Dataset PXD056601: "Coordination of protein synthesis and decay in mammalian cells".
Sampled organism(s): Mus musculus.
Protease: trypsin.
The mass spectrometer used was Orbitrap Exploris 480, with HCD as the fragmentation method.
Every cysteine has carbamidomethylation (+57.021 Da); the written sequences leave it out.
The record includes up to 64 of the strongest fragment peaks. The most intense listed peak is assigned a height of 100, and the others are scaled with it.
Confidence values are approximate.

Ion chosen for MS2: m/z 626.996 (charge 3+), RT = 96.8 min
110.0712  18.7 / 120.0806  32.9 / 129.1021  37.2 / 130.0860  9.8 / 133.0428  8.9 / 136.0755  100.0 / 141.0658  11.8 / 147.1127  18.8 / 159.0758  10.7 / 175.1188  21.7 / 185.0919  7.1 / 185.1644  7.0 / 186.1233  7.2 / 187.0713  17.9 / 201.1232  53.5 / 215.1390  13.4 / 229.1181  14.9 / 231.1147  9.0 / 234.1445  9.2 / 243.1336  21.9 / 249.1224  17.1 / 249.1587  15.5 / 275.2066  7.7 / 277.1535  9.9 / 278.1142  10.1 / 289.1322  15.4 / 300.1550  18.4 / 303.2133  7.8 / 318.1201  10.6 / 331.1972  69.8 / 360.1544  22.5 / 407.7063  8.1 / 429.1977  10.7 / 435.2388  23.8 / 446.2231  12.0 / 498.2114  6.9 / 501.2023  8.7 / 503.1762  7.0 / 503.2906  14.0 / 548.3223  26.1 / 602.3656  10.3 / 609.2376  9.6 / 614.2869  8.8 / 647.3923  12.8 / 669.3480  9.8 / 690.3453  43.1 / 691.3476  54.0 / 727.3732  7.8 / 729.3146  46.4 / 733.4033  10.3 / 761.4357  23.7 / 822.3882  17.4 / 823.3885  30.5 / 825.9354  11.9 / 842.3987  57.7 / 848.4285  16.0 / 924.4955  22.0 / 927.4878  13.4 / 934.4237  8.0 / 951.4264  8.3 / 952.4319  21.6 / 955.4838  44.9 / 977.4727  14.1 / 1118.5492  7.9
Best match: DLGGRDDLLYNVICKK 99%
Mods: only the fixed ones | Elemental formula: C81H135N23O26S | Share of listed intensity explained: 44% | Source protein: Ephrin type-B receptor 3 (Ephb3, P54754) | Residues: 356-371 | Protein's organism: Mus musculus | Observed mass: 1877.966 Da | Residues the ladder does not order: D1-L2, G3-D6
Peak labels: y1-H2O = 129.1021, y1-NH3 = 130.0860, C(cam) immonium = 133.0428, Y immonium = 136.0755, y1 = 147.1127, a2 = 201.1232, b2 = 229.1181, y2 = 275.2066, y3 = 435.2388, y4 = 548.3223, b6 = 614.2869, y5 = 647.3923, b7 = 729.3146, y6 = 761.4357, y14²⁺ = 825.9354, b8 = 842.3987, y7 = 924.4955, a9 = 927.4878, b9 = 955.4838, b10 = 1118.5492